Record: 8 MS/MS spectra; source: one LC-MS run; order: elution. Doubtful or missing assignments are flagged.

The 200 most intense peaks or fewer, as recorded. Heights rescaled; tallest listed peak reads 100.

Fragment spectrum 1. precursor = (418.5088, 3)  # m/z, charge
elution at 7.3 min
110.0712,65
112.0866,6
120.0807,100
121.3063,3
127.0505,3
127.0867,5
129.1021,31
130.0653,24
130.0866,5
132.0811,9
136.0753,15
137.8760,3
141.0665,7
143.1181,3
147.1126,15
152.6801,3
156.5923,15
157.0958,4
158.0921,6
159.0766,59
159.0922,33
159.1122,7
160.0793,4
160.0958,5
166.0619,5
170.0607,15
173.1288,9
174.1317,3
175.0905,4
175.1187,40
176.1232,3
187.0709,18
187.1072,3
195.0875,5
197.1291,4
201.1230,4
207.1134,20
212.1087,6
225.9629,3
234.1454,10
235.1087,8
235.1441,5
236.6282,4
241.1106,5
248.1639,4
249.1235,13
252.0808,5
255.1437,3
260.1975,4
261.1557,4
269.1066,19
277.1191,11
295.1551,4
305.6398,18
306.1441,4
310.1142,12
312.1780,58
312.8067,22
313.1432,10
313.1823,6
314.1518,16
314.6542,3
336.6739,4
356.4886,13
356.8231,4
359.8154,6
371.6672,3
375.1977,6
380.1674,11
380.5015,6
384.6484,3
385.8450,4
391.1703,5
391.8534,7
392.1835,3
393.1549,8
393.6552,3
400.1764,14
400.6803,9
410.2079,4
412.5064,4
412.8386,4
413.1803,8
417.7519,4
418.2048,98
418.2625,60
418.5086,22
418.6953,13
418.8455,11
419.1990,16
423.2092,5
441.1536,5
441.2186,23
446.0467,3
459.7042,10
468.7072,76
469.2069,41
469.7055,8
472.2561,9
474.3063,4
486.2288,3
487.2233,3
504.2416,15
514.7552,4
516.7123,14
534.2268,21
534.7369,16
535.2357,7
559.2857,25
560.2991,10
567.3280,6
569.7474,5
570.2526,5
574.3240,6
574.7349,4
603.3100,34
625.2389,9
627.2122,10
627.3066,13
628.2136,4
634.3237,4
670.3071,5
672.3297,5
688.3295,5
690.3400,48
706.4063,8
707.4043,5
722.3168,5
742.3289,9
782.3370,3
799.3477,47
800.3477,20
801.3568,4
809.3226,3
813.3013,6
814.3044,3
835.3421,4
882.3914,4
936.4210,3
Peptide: DAMHGDWEHR
Match confidence: high
Order not fixed by the main ion series: none
Identified fragments:
y7(2+) 468.7072
immonium H 110.0712
a2 159.0766
y2 312.1780
y6 799.3477
y7(2+) iso1 469.2069
y1 175.1187
immonium W 159.0922
y3 441.2186
y7(3+) 312.8067
precursor(3+) 418.5086
y8(2+) 534.2268
y6 iso1 800.3477
int MH 269.1066
b2 187.0709
y4-NH3(2+) 305.6398
y4(2+) 314.1518
y2(2+) 156.5923
y6(2+) 400.1764
y4 627.3066
y8(3+) 356.4886
int HGD 310.1142
y9(3+) 380.1674
precursor(3+) iso1 418.8455
b6 627.2122
y7-H2O(2+) 459.7042
y7(3+) iso1 313.1432
y5 742.3289
y6(2+) iso1 400.6803
y7(2+) iso2 469.7055
immonium R-NH3 112.0866
b7 813.3013
y2 iso1 313.1823
y3-H2O(2+) 212.1087
y1-NH3 158.0921
y9(3+) iso1 380.5015
int HG 195.0875
y3-H2O 423.2092
int MHGD 441.1536
int MH-CO 241.1106
y6-H2O(2+) 391.1703
y9(2+) 569.7474
immonium W iso1 160.0958
y9(2+) iso1 570.2526
precursor-NH3(3+) 412.8386
b6 iso1 628.2136
y2(2+) iso1 157.0958
y4-NH3(2+) iso1 306.1441
precursor-H2O(3+) 412.5064
y8(3+) iso1 356.8231
a2 iso1 160.0793
y6 iso2 801.3568
y2-NH3 295.1551
y7 936.4210
y4(2+) iso1 314.6542
y5(2+) 371.6672
b7 iso1 814.3044
y1 iso1 176.1232
Probable second peptide in the scan: FSVENNK, 2+, precursor 419.21. Ions: y1 147.1126, b2 235.1087, y2 261.1557, y3 375.1977, y4 504.2416, y5 603.3100, y6 690.3400

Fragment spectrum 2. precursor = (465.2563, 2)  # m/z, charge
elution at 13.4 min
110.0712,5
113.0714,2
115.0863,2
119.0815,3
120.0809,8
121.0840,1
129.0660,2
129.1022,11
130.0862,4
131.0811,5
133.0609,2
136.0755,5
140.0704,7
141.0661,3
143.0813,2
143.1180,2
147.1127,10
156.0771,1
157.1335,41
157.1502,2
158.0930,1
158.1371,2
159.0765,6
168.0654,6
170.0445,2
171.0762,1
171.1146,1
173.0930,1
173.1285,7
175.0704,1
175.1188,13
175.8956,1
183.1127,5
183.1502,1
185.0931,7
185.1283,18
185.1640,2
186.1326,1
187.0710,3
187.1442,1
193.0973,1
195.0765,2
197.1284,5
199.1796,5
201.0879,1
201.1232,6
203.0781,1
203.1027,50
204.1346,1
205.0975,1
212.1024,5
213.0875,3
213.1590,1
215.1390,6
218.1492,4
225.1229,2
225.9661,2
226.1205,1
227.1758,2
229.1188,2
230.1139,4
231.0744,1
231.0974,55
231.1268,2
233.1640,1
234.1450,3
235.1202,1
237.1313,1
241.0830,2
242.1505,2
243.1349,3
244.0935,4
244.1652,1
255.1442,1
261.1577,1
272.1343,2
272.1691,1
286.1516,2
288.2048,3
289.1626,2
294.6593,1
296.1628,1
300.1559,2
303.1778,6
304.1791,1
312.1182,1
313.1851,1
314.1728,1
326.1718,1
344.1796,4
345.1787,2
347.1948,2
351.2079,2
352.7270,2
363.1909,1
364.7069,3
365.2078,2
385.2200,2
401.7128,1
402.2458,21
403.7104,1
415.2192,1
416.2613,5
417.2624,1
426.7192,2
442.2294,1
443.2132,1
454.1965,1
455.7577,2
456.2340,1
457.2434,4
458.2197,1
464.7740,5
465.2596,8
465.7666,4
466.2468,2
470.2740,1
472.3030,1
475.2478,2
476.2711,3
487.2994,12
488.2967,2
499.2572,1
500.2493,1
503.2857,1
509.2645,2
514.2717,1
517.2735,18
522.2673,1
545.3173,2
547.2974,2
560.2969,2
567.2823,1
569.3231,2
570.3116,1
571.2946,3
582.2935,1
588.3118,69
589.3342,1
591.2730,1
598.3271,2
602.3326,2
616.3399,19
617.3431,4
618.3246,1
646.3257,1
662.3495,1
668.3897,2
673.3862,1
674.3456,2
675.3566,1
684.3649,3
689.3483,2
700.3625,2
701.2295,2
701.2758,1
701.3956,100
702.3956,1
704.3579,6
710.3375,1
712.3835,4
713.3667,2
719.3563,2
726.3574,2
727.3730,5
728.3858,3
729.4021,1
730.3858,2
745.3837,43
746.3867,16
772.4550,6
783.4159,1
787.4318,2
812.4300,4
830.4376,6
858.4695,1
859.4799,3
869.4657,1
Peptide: ALEEALQR
Match confidence: high
Order not fixed by the main ion series: none
Identified fragments:
y6 745.3837
a2 157.1335
y5 616.3399
b2 185.1283
y6 iso1 746.3867
y1 175.1188
y4 487.2994
precursor(2+) 465.2596
y2 303.1778
y6-H2O 727.3730
y3 416.2613
y5 iso1 617.3431
a2 iso1 158.1371
y5-H2O 598.3271
y2-NH3 286.1516
b3-H2O 296.1628
y7 858.4695
b4 443.2132
b3 314.1728
y1-NH3 158.0930
y3 iso1 417.2624
b2 iso1 186.1326
y2 iso1 304.1791
int EALQ 442.2294
int ALQ 313.1851
y4-NH3 470.2740
Probable second peptide in the scan: TEIADLNR, 2+, precursor 466.24. Ions: b2 231.0974, y2 289.1626, b3 344.1796, y3 402.2458, b4 415.2192, y4 517.2735, y5 588.3118, y6 701.3956, y7 830.4376

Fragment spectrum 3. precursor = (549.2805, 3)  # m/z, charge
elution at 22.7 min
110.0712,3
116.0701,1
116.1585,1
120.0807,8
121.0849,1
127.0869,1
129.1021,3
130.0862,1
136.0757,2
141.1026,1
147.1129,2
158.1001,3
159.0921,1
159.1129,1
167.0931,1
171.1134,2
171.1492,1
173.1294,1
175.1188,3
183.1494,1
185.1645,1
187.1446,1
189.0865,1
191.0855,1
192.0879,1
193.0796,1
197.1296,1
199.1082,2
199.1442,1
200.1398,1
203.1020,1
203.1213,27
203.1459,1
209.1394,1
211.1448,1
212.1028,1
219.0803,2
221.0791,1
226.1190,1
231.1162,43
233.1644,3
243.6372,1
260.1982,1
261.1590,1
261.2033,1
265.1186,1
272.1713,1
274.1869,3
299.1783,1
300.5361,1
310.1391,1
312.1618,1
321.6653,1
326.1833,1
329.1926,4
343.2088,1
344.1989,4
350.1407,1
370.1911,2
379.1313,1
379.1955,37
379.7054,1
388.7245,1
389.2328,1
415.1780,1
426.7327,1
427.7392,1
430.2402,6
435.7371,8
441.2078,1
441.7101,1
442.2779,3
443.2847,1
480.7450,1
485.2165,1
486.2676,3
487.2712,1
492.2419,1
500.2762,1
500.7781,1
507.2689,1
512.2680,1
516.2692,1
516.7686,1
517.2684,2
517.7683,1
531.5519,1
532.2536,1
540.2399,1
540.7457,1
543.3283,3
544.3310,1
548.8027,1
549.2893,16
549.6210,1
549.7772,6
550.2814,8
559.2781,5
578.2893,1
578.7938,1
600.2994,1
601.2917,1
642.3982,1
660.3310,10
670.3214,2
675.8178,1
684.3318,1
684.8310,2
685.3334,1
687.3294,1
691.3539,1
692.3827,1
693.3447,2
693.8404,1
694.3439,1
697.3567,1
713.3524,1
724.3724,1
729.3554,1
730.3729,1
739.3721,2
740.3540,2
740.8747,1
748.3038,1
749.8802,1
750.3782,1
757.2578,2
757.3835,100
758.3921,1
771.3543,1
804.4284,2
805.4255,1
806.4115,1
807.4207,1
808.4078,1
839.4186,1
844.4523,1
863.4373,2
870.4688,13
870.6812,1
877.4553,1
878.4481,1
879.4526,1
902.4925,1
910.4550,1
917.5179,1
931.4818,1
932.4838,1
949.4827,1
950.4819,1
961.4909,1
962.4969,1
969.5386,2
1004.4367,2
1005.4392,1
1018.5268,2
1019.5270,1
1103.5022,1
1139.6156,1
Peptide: FLETHSSSDVTIGPR
Match confidence: fairly high
Order not fixed by the main ion series: E3-T4, S8-D9
Identified fragments:
immonium F 120.0807
y3 329.1926
a2 233.1644
y1 175.1188
y5 543.3283
immonium H 110.0712
y4 442.2779
y13-NH3(2+) 684.8310
b9 1004.4367
y13(2+) 693.3447
y10 1018.5268
y13-H2O(2+) 684.3318
y13(2+) iso1 693.8404
y14(2+) 749.8802
y11(2+) iso1 578.7938
b9 iso1 1005.4392
y11(2+) 578.2893
y14(2+) iso1 750.3782
y5 iso1 544.3310
y14-H2O(2+) 740.8747
b2 261.1590
y9 931.4818
y2 272.1713
y6 642.3982
y4 iso1 443.2847
y13-NH3(2+) iso1 685.3334
y9 iso1 932.4838
y8 844.4523
y10 iso1 1019.5270
immonium F iso1 121.0849
b10 1103.5022
y13(2+) iso2 694.3439
y3-NH3 312.1618

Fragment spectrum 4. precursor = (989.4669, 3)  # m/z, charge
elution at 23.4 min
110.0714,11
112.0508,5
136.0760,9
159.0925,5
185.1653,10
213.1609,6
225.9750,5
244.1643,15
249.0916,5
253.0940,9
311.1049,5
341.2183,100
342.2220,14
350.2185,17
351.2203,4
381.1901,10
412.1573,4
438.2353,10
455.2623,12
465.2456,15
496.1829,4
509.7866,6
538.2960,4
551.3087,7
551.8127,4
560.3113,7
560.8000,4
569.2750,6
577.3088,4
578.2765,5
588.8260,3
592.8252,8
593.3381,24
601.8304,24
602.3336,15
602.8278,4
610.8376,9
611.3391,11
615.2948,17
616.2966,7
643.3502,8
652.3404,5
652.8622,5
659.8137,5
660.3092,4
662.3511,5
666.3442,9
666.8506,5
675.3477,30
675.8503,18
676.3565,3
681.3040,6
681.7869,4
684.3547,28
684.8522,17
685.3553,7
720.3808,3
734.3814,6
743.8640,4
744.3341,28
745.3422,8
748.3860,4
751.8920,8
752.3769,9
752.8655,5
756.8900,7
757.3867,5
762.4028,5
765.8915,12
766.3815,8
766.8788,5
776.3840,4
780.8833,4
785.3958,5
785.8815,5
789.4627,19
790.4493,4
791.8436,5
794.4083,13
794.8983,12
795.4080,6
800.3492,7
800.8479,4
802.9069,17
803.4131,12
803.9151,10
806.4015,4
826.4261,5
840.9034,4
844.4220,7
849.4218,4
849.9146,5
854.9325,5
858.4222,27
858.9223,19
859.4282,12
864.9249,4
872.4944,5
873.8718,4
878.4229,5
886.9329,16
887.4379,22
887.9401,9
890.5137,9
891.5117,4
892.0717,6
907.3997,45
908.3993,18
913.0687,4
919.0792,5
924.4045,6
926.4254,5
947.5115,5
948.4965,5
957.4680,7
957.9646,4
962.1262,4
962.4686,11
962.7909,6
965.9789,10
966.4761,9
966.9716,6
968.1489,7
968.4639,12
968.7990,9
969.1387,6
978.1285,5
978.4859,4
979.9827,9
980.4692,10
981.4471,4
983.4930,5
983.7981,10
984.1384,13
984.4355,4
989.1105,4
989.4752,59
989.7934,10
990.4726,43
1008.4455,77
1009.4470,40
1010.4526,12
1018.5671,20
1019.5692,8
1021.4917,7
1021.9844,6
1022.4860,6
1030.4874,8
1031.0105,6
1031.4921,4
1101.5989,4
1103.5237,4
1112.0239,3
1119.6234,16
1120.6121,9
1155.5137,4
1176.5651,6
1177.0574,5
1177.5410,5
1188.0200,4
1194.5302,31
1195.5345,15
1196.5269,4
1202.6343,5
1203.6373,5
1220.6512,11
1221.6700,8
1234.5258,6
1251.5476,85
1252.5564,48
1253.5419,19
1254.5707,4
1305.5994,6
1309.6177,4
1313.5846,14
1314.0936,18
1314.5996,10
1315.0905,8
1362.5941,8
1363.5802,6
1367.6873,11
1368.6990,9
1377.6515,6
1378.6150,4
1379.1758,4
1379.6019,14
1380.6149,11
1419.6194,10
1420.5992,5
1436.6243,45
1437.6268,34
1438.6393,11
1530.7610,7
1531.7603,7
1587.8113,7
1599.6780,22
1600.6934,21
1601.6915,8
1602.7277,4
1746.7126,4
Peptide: IVHDKPVTGATTM(ox)YGQGWTYEC(cam)NPPK
Match confidence: high
Order not fixed by the main ion series: I1-V2, P6-V7, G9-A10, P25-K26
Identified fragments:
y3 341.2183
y10 1251.5476
y8 1008.4455
y10 iso1 1252.5564
y7 907.3997
y12 1436.6243
y8 iso1 1009.4470
y12 iso1 1437.6268
y9 1194.5302
b13-H2O(2+) 675.3477
y6 744.3341
b13(2+) 684.3547
b16(2+) 858.4222
b12-H2O(2+) 601.8304
b5 593.3381
y13 1599.6780
b17(2+) iso1 887.4379
y13 iso1 1600.6934
b10 1018.5671
b16(2+) iso1 858.9223
b7 789.4627
y7 iso1 908.3993
b13-H2O(2+) iso1 675.8503
b23(2+) iso1 1314.0936
b3 350.2185
y5 615.2948
b13(2+) iso1 684.8522
b11 1119.6234
b17(2+) 886.9329
y2 244.1643
y9 iso1 1195.5345
b12-H2O(2+) iso1 602.3336
b4 465.2456
y3 iso1 342.2220
b23(2+) 1313.5846
y11 1379.6019
b15(2+) 794.4083
precursor-NH3(3+) iso1 984.1384
b16(2+) iso2 859.4282
y4 455.2623
y8 iso2 1010.4526
b14(2+) 765.8915
b12 1220.6512
immonium H 110.0714
b13 1367.6873
b12(2+) iso1 611.3391
y12 iso2 1438.6393
y11 iso1 1380.6149
y12-NH3 1419.6194
b23(2+) iso2 1314.5996
a2 185.1653
precursor-NH3(3+) 983.7981
y4-NH3 438.2353
int HDK 381.1901
immonium Y 136.0760
int HD 253.0940
b18(2+) 979.9827
b13 iso1 1368.6990
b12(2+) 610.8376
b8 890.5137
b17(2+) iso2 887.9401
y6 iso1 745.3422
b19(2+) 1030.4874
y11-NH3 1362.5941
b23(2+) iso3 1315.0905
y13 iso2 1601.6915
b10 iso1 1019.5692
b11-H2O(2+) 551.3087
y13(2+) 800.3492
y5 iso1 616.2966
b15 1587.8113
b13(2+) iso2 685.3553
b14 iso1 1531.7603
b11(2+) 560.3113
b14-H2O(2+) 756.8900
b19-H2O(2+) 1021.4917
b14 1530.7610
y15(2+) 924.4045
b21(2+) 1176.5651
b2 213.1609
y11-H2O(2+) 681.3040
b19-H2O(2+) iso1 1021.9844
y10-NH3 1234.5258
b10(2+) 509.7866
b19-H2O(2+) iso2 1022.4860
b12-H2O 1202.6343
y13-NH3(2+) 791.8436
immonium W 159.0925
b12-H2O iso1 1203.6373
b8-H2O 872.4944
b16-NH3(2+) 849.9146
b17-NH3(2+) 878.4229
b15-NH3(2+) 785.8815
b21(2+) iso1 1177.0574
b15-H2O(2+) 785.3958
int M(ox)Y 311.1049
int TM(ox) 249.0916
b14-H2O(2+) iso1 757.3867
b11-H2O 1101.5989
y14 1746.7126
y14(2+) 873.8718
b20-NH3(2+) 1103.5237
b16-H2O(2+) 849.4218
y11-NH3(2+) 681.7869
b11-H2O(2+) iso1 551.8127
b3 iso1 351.2203
b8 iso1 891.5117
int M(ox)YGQ 496.1829
y13(2+) iso1 800.8479
b13-H2O(2+) iso2 676.3565
b20(2+) 1112.0239

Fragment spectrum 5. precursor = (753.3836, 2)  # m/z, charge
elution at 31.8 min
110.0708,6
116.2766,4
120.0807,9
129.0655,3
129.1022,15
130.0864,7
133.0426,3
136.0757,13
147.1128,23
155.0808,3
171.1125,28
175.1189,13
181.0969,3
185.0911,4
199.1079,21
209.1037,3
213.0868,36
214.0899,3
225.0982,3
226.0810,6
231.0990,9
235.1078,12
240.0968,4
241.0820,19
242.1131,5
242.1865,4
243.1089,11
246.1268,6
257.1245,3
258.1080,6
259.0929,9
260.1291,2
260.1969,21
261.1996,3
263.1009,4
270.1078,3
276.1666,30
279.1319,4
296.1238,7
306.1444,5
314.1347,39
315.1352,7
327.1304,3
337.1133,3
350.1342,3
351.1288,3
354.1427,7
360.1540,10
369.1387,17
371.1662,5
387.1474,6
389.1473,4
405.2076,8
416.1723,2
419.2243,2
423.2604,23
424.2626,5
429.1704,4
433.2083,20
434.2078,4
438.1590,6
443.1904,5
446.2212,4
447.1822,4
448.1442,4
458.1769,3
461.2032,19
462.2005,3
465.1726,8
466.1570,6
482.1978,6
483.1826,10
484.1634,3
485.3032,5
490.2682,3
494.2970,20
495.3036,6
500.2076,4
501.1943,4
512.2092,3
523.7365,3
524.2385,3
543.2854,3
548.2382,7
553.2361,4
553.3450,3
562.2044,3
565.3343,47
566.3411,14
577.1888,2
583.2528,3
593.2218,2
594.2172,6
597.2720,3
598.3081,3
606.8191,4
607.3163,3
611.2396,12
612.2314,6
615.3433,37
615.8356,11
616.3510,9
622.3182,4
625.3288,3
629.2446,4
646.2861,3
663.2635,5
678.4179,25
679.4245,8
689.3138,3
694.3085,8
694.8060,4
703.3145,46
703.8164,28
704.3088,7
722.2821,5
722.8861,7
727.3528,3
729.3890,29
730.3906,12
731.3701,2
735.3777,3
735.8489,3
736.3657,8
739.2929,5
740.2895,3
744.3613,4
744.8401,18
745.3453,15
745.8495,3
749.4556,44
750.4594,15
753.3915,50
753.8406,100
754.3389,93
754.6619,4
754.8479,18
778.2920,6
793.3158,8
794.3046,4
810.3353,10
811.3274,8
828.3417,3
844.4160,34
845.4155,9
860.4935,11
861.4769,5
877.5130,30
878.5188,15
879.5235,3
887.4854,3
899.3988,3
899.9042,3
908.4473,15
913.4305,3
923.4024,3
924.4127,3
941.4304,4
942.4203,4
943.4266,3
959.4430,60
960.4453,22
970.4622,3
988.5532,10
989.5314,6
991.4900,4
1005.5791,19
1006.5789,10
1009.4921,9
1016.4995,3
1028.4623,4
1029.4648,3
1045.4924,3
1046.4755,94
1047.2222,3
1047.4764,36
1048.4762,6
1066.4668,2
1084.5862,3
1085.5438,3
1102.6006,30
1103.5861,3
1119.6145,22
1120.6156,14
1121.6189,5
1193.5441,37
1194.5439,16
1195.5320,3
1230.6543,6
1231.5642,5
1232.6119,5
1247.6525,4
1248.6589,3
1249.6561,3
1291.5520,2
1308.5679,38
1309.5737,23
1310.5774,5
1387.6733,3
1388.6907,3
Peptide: EEQNQQAIAAYLK
Match confidence: high
Order not fixed by the main ion series: none
Identified fragments:
y5 565.3343
y7 749.4556
y8 877.5130
y6 678.4179
y3 423.2604
y1 147.1128
y10 1119.6145
y2 260.1969
y4 494.2970
b2-H2O 241.0820
y9 1005.5791
b3-H2O 369.1387
y7 iso1 750.4594
y1-H2O 129.1022
y8 iso1 878.5188
y10 iso1 1120.6156
y5 iso1 566.3411
immonium Y 136.0757
b5-H2O 611.2396
y8-NH3 860.4935
y9-NH3 988.5532
b4-H2O 483.1826
y9 iso1 1006.5789
b7-H2O 810.3353
a2 231.0990
b2 259.0929
y6 iso1 679.4245
b7-NH3 811.3274
y1-NH3 130.0864
b5-NH3 612.2314
y11-NH3 1230.6543
y4 iso1 495.3036
b3 387.1474
int QNQ 371.1662
y10 iso2 1121.6189
b6-H2O 739.2929
int AAY 306.1444
y3 iso1 424.2626
int EQNQ 500.2076
b8 941.4304
b4 501.1943
y2-H2O 242.1865
b4-NH3 484.1634
b7 828.3417
b8-NH3 924.4127
y8 iso2 879.5235
a8 913.4305
b6-H2O iso1 740.2895
y2 iso1 261.1996
Probable second peptide in the scan: TPDFSNDNPLETR, 2+, precursor 753.35. Ions: y1 175.1189, b2 199.1079, y2 276.1666, b3 314.1347, y3 405.2076, b4 461.2032, b5 548.2382, y5 615.3433, y6 729.3890, y7 844.4160, y9 1045.4924

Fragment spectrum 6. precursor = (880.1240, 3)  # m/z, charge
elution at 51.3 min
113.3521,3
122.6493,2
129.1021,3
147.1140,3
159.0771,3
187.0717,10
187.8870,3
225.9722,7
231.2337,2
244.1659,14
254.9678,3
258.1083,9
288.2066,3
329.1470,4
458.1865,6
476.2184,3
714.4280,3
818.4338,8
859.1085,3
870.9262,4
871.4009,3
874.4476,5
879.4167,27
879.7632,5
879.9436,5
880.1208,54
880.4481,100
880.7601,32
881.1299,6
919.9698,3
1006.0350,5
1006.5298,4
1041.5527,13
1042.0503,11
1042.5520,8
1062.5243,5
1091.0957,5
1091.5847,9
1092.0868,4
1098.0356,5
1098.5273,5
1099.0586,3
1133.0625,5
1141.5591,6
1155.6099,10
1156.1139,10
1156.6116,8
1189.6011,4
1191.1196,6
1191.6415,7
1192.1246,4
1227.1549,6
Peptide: DAAAEVASYRPVIDSLHEQAASLPK
Match confidence: high
Order not fixed by the main ion series: D1-A2, S8-A20
Identified fragments:
precursor(3+) iso1 880.4481
precursor(3+) 880.1208
y2 244.1659
y19(2+) 1041.5527
y19(2+) iso1 1042.0503
b2 187.0717
y21(2+) 1155.6099
y21(2+) iso1 1156.1139
b3 258.1083
y21(2+) iso2 1156.6116
y19(2+) iso2 1042.5520
b5 458.1865
y22(2+) 1191.1196
b22(2+) 1141.5591
b20(2+) 1062.5243
y18(2+) 1006.0350
y20(2+) 1091.0957
precursor-NH3(3+) 874.4476
b21(2+) 1098.0356
b4 329.1470
y18(2+) iso1 1006.5298
b23-NH3(2+) 1189.6011
y1-H2O 129.1021
a2 159.0771
y1 147.1140

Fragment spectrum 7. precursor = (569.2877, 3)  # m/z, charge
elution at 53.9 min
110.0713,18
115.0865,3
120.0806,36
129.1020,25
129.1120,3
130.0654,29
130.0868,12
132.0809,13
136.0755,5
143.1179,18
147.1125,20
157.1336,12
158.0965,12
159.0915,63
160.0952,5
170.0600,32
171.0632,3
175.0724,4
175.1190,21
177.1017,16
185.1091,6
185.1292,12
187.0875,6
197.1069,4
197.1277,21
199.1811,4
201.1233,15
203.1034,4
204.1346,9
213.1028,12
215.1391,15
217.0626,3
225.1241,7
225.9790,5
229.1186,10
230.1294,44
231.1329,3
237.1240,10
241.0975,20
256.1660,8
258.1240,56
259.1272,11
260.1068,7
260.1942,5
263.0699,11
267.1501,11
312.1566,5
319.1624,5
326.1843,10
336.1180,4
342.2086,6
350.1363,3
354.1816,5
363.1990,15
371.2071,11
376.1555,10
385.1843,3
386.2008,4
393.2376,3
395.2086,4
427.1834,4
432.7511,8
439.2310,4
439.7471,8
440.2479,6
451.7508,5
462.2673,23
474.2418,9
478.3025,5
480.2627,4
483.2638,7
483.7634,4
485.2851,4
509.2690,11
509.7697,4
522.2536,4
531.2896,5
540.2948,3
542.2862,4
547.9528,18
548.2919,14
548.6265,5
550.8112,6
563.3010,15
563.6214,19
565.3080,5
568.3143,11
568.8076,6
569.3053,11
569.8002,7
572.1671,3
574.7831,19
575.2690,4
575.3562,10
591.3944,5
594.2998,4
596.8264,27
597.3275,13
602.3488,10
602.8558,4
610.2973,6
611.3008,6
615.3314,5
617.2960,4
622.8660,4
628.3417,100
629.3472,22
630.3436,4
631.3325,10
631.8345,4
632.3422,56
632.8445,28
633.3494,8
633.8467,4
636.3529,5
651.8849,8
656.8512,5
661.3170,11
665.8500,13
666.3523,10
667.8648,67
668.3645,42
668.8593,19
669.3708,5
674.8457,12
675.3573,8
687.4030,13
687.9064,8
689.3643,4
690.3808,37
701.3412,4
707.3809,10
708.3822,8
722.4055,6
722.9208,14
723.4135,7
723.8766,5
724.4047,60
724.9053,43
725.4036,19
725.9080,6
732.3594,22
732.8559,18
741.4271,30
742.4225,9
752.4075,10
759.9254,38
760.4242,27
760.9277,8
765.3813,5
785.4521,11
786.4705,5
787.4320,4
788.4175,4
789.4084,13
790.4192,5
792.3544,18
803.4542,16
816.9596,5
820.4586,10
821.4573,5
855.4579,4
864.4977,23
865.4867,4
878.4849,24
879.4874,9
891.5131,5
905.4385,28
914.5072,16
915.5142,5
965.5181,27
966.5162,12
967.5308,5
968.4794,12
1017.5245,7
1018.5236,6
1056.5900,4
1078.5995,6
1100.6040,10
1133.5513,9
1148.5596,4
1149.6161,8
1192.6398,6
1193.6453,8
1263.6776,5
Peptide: ELDSLMDIKEELDR
Match confidence: medium
Identified fragments:
y4-NH3(2+) 258.1240
y12(2+) 732.3594
y1 175.1190
y9(2+) 574.7831
y12(2+) iso1 732.8559
a2 215.1391
y11-H2O(2+) 665.8500
y6 789.4084
y11(2+) 674.8457
y8(2+) 509.2690
y5 661.3170
y10(2+) 631.3325
y11-H2O(2+) iso1 666.3523
y8 1017.5245
b2-H2O 225.1241
y8 iso1 1018.5236
y7(2+) 451.7508
y9 1148.5596
b4-H2O 427.1834
y3-NH3 386.2008
y6(2+) 395.2086
y10(2+) iso1 631.8345
y8(2+) iso1 509.7697
Probable second peptide in the scan: WALAAGGLSHLPNLER, 3+, precursor 568.98. Ions: b3 371.2071, y4 531.2896, y5 628.3417, y6 741.4271, y7 878.4849, y8 965.5181, y9 1078.5995, y11 1192.6398, y12 1263.6776

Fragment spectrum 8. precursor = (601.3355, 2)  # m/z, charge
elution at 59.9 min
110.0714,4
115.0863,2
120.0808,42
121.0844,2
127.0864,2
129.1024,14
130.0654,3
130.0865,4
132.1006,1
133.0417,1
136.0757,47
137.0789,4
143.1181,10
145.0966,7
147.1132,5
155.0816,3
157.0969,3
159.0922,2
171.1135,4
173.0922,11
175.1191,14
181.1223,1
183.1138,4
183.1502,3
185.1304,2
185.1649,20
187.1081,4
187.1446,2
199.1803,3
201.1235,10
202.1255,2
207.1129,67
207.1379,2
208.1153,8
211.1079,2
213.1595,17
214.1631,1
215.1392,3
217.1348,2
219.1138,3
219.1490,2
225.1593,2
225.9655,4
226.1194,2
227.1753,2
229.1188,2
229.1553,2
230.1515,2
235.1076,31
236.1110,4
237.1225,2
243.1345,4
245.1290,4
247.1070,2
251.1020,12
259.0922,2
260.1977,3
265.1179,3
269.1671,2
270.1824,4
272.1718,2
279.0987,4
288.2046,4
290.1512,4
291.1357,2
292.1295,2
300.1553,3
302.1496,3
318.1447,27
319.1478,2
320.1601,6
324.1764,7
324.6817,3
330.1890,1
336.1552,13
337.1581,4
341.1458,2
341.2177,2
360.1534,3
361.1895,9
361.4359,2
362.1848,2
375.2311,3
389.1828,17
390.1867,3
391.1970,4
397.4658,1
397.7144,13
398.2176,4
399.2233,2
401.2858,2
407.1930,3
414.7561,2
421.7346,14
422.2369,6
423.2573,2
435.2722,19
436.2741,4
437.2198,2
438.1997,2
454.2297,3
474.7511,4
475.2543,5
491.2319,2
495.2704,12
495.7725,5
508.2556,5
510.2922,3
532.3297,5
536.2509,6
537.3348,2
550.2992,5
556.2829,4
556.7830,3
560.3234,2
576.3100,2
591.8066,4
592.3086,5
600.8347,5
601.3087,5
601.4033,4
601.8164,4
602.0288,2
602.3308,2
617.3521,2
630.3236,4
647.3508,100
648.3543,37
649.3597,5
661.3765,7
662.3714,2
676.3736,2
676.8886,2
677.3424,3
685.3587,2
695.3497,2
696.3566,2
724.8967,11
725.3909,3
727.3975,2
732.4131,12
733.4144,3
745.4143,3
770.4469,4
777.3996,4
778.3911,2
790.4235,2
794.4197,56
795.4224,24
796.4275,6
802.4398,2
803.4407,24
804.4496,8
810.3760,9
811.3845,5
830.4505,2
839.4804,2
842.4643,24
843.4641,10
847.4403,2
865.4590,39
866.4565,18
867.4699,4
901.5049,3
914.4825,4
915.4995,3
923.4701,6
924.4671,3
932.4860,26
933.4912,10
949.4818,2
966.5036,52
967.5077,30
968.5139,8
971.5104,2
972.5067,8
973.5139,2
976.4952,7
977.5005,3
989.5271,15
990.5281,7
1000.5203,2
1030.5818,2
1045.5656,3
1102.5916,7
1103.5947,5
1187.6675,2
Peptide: VGIEAAEMLLR
Match confidence: fairly high
Order not fixed by the main ion series: none
Identified fragments:
y8 932.4860
y7 803.4407
y1 175.1191
a2 129.1024
y6 732.4131
y8 iso1 933.4912
y7 iso1 804.4496
y5 661.3765
y10 1102.5916
y4 532.3297
y10 iso1 1103.5947
b9 914.4825
b3 270.1824
y2 288.2046
y6 iso1 733.4144
b2 157.0969
y9 1045.5656
y3 401.2858
Probable second peptide in the scan: AYTAFPDFLR, 2+, precursor 600.81. Ions: b2 235.1076, b3 336.1552, b4 407.1930, y3 435.2722, y4 550.2992, y5 647.3508, y6 794.4197, y7 865.4590, y8 966.5036

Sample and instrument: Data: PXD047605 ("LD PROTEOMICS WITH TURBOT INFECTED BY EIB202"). Source organism: Scophthalmus maximus. Recorded for this sample: material: liver lipid droplets; time: 48 hours post-injection; treatment: PBS injection (control). Digestion protease: trypsin. The spectra come from Q Exactive HF, and fragmentation was by HCD.